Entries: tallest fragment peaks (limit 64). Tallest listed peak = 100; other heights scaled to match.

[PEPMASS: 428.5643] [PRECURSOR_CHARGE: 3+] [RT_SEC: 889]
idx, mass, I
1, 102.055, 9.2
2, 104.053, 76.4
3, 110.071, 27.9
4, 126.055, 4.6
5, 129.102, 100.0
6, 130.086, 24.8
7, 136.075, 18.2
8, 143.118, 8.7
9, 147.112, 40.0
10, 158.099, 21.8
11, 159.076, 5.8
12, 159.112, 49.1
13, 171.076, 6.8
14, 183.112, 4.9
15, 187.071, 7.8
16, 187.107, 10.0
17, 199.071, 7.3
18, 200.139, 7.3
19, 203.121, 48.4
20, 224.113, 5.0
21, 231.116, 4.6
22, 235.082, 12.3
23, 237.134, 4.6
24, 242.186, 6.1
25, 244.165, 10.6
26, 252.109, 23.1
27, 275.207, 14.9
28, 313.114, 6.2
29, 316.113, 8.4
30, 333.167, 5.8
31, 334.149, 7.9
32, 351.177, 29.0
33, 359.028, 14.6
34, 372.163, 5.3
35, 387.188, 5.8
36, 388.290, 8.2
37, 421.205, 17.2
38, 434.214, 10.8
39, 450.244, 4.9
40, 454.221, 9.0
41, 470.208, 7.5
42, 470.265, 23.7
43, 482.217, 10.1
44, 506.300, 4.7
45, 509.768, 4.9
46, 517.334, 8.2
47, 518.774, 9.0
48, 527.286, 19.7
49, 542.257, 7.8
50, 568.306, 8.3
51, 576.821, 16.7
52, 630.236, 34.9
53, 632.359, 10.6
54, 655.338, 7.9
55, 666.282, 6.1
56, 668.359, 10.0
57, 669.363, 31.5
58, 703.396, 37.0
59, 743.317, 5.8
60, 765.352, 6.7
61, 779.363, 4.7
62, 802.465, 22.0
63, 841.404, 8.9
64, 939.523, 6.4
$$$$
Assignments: 102.06 [E immonium], 104.05 [M immonium], 110.07 [H immonium], 129.10 [y1-H2O], 130.09 [y1-NH3], 147.11 [y1], 159.08 [int. AD-CO], 187.07 [int. AD], 203.12 [a2], 224.11 [int. NH-CO], 231.12 [b2], 237.13 [int. HV], 242.19 [int. LK], 252.11 [int. NH], 275.21 [y2], 316.11 [int. ADE], 351.18 [int. VNH], 388.29 [y3], 450.24 [int. VNHV], 454.22 [a4], 470.27 [y8 2+], 482.22 [b4], 517.33 [y4], 518.77 [y9-NH3 2+], 527.29 [y9 2+], 568.31 [y10-NH3 2+], 576.82 [y10 2+], 632.36 [y5], 703.40 [y6], 802.47 [y7], 939.52 [y8]
Best candidate: MVNHVADELKK
Confidence in the match: high
Molecular formula: C55H94N16O17S
Monoisotopic mass: 1282.6704 Da
Precursor mass error: +0.6 ppm
From protein: Cytosolic non-specific dipeptidase-like isoform X1 (LOC116307316, A0A6P8J1E9)
Residues: 46-56
Observed mass: 1282.671 Da
Order taken from the database: none

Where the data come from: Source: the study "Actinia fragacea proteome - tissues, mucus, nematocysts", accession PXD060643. The sample was obtained from Actinia fragacea. The sample: extract: SDT buffer protein extract, trypsin digest. Digestion enzyme: trypsin. Spectra from Q Exactive HF.